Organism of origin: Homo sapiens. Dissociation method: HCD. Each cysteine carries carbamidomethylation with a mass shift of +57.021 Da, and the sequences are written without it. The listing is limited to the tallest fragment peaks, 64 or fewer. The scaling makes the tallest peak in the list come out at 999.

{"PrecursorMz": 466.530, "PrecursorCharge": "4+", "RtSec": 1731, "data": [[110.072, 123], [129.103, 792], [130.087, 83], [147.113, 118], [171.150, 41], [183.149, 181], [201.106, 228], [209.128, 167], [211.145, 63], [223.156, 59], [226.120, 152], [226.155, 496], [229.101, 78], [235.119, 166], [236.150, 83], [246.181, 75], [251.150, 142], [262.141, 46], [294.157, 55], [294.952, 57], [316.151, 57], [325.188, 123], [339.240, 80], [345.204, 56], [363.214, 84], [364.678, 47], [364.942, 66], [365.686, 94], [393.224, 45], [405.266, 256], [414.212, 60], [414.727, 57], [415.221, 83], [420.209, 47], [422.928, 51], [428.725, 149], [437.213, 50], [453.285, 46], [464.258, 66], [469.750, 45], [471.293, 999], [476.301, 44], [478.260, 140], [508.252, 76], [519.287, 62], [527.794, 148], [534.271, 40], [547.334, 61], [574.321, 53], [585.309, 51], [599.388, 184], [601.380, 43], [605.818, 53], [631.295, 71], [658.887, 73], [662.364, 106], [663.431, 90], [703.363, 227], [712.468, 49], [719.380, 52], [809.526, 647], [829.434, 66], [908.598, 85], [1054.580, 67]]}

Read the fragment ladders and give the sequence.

Given a precursor m/z of 466.530 and a charge of 4+, the neutral mass equals 1862.091 Da.

From the C-terminus, the y series, with water plus one proton (19.018) as its origin:
y1 147.113: +128.095 = K
y2 246.181: +99.068 = V
y4 471.293: +225.112 = maybe P + Q; order not shown
y5 599.388: +128.095 = K
y6 712.468: +113.080 = L/I
y7 809.526: +97.058 = P
y8 908.598: +99.072 = V
From the last y ion up to MH+: 954.50 = a stretch that the mass alone does not identify

Reading from the N-terminal end, the b series starts at a proton (1.007):
b2 226.155: +225.148 = maybe K + P; order not shown
b3 363.214: +137.059 = H
b4 476.301: +113.087 = L/I
b5 547.334: +71.033 = A
b6 662.364: +115.030 = possibly D
b7 719.380: +57.016 = G
b(n) 1054.580: +335.200 = a stretch that the mass alone does not identify

b 719.380 plus y 908.598 differs from the neutral mass plus two protons by 236.13 = maybe H + V; order not shown

Result: [gap 225.148]HLA[gap 115.030]G[gap 236.13]VPLK[gap 225.112]VK, incomplete where a mass is shown. Any L could be I.

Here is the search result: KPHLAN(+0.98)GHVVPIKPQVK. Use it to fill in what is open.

Gap 225.148 -> KP (225.148)
Gap 115.030 -> N(+0.98) (115.027)
Gap 236.13 -> HV (236.127)
Gap 225.112 -> PQ (225.111)
Whole peptide: calculated 1862.089 Da, measured 1862.091.

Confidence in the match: confident, 99%
Fragment annotation:
| m/z | ion |
|---|---|
| 147.11 | y1 |
| 246.18 | y2 |
| 471.29 | y4 |
| 236.15 | y4^2+ |
| 599.39 | y5 |
| 712.47 | y6 |
| 809.53 | y7 |
| 405.27 | y7^2+ |
| 908.60 | y8 |
| 601.38 | y11^2+ |
| 658.89 | y12^2+ |
| 226.16 | b2 |
| 363.21 | b3 |
| 476.30 | b4 |
| 547.33 | b5 |
| 662.36 | b6 |
| 719.38 | b7 |
| 428.73 | b8^2+ |
| 478.26 | b9^2+ |
| 1054.58 | b10 |
| 527.79 | b10^2+ |
| 129.10 | y1-18 |
| 130.09 | y1-17 |
| 453.29 | y4-18 |
| 209.13 | b2-17 |
| 345.20 | b3-18 |
| 420.21 | b8-17^2+ |
| 469.75 | b9-17^2+ |
| 183.15 | internal-PI-28 |
| 211.15 | internal-PI |
| 223.16 | internal-HL-28 |
| 226.12 | internal-PQ |
| 235.12 | internal-PH |
| 251.15 | internal-HL |
| 294.16 | internal-GHV |
| 325.19 | internal-PQV |
| 339.24 | internal-PIK |
| 393.22 | internal-GHVV |
| 437.21 | internal-HLAN(+0.98) |
| 534.27 | internal-PHLAN(+0.98) |
| 110.07 | Imm-H |